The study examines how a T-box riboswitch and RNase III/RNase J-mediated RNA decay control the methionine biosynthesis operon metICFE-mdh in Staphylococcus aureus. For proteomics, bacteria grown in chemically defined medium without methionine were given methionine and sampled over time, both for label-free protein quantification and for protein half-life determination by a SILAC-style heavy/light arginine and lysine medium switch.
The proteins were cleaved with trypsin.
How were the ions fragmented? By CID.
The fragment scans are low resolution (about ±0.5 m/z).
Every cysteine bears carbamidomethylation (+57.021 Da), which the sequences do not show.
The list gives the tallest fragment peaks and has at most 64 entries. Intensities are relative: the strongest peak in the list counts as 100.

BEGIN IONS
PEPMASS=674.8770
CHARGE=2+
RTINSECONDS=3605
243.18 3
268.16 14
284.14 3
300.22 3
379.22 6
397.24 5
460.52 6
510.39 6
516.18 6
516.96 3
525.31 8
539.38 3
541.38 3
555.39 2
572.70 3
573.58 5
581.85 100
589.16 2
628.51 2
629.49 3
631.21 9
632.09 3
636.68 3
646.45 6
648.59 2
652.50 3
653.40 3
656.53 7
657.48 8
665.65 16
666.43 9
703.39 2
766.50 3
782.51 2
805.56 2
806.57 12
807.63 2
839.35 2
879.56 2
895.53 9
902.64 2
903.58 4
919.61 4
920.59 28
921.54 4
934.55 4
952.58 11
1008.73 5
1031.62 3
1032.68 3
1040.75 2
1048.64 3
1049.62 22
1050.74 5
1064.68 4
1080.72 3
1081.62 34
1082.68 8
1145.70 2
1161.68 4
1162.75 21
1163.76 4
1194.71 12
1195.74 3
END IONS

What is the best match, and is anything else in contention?
SVLENCK[Label:13C(6)15N(2)]LELK[Label:13C(6)15N(2)] (0.99)

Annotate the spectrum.
mz,ion
268.16,y2
397.24,y3
510.39,y4
646.45,y5
806.57,y6
920.59,y7
1049.62,y8
1162.75,y9
581.85,y9^2
300.22,b3
703.39,b6
952.58,b8
1081.62,b9
1194.71,b10
379.22,y3-H2O
628.51,y5-H2O
629.49,y5-NH3
902.64,y7-H2O
903.58,y7-NH3
1031.62,y8-H2O
1145.70,y9-NH3
934.55,b8-H2O
1064.68,b9-NH3
525.31,b5-H2O or y8^2
665.65,precursor-H2O^2
807.63,y6+i
921.54,y7+i
1050.74,y8+i
1082.68,b9+i
1163.76,y9+i
1195.74,b10+i